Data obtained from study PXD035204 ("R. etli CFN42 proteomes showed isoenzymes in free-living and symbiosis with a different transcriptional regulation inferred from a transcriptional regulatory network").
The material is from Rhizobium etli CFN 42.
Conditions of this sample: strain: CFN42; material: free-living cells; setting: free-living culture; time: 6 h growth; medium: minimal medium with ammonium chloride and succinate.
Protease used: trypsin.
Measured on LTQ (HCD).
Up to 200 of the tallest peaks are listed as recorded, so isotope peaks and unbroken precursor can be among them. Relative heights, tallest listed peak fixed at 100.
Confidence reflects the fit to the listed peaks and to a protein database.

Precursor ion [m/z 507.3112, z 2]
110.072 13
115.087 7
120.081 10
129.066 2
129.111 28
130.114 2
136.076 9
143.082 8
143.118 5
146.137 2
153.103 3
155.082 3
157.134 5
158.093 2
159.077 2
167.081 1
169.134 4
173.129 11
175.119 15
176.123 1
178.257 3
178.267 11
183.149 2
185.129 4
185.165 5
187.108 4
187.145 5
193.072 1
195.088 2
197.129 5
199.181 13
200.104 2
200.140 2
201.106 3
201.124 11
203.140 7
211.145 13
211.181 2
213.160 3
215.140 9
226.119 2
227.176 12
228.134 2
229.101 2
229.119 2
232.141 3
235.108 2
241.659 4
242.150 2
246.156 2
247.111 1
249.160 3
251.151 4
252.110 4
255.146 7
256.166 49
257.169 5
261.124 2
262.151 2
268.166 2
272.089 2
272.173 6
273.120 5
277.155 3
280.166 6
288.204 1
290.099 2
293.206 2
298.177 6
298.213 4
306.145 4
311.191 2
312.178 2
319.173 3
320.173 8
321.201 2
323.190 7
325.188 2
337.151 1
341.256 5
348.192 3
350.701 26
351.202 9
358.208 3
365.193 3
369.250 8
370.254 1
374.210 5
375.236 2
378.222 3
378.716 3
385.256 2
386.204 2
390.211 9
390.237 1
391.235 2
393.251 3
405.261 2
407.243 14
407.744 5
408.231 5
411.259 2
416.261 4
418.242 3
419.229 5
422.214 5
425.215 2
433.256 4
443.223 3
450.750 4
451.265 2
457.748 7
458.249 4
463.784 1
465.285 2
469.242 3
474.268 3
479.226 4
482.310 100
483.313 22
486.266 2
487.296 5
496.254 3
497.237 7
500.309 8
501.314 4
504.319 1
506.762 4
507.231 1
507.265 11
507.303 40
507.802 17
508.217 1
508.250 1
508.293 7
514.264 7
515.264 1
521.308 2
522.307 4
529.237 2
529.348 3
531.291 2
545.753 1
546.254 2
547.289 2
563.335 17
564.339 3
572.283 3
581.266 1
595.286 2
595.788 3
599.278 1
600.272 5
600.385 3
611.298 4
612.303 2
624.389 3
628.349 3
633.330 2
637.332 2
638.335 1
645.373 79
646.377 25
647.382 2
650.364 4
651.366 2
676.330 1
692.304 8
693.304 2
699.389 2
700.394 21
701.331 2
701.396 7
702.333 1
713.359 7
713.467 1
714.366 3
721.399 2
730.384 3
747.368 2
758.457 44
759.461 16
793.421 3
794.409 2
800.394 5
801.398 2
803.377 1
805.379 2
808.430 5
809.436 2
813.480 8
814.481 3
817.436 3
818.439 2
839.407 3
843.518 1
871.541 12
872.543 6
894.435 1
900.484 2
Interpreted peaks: y4 (482.310) | y5 (645.373) | b3 (256.166) | y6 (758.457) | y5 M+1 (646.377) | y4 M+1 (483.313) | y6 M+1 (759.461) | y1 (175.119) | internal-LL-CO (199.181) | internal-PL (211.145) | internal-LL (227.176) | y7 (871.541) | Y immonium (136.076) | b4 (369.250) | b2 (143.082) | y5++ (323.190) | y2-NH3 (255.146) | a2 (115.087) | y7 M+1 (872.543) | y2 (272.173) | internal-LYP (374.210) | a4 (341.256) | internal-AL-CO (157.134) | b3 M+1 (257.169) | internal-LLYP (487.296) | internal-ALL (298.213) | internal-AL (185.129) | y4++ (241.659) | internal-LY-CO (249.160) | y5-NH3 (628.349) | internal-LY (277.155) | internal-YP (261.124) | internal-PL-CO (183.149) | y4-NH3 (465.285) | y5 M+2 (647.382) | y3 (385.256) | y1-NH3 (158.093) | y1 M+1 (176.123) | b4 M+1 (370.254) | internal-LLY (390.237)
Interpretation: AALLYPLPR
P(correct): 99%
Mods: none
Monoisotopic mass: 1012.6070 Da
Error: +0.9 ppm
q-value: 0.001
Observed mass: 1012.608 Da
Residues whose order the peaks leave open: none